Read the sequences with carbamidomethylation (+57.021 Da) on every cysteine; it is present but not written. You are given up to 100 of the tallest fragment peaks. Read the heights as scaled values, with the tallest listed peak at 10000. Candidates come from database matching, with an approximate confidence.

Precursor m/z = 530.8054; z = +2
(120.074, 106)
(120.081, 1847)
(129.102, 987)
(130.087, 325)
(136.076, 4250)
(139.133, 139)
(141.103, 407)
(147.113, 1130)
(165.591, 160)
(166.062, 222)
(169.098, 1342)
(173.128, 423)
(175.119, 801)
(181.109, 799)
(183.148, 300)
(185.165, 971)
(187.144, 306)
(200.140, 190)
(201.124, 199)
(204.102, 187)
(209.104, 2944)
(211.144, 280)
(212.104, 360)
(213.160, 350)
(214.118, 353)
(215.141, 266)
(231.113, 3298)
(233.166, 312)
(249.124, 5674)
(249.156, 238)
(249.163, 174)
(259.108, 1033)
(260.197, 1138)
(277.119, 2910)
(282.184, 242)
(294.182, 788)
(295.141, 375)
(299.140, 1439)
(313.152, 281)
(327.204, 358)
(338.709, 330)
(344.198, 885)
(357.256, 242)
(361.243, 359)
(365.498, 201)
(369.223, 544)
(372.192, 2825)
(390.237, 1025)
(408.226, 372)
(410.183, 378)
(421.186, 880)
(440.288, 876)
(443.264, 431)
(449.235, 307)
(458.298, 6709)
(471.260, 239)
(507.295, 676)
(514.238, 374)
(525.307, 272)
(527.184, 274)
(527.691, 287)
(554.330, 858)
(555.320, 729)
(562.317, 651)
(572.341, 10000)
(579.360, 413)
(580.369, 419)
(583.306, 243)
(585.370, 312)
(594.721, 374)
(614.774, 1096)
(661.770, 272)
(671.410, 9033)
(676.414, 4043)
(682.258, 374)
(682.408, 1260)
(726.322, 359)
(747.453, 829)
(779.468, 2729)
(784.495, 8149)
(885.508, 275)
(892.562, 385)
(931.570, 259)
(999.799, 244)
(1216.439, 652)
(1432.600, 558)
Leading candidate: EFIVNPTLK
Match confidence: weak
Not ruled out: EFLVNPTLK [weak]
Marked peaks (best match):
147.113: y1
260.197: y2
361.243: y3
458.298: y4
572.341: y5
671.410: y6
784.495: y7
931.570: y8
277.119: b2
129.102: y1-18
130.087: y1-17
440.288: y4-18
554.330: y5-18
555.320: y5-17
327.204: y6-18^2
259.108: b2-18
372.192: b3-18
471.260: b4-18
249.124: a2
185.165: IV-28 internal
187.144: TL-28 internal
212.104: NP internal
213.160: IV internal
214.118: VN internal
215.141: TL internal
295.141: NPT-18 internal
313.152: NPT internal
120.081: imm(F)

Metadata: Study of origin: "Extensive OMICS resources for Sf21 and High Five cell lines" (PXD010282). The study covers Spodoptera frugiperda and Trichoplusia ni. The peptides result from digestion with trypsin. Fragment m/z values are singly charged equivalents where a charge could be assigned, and as recorded otherwise.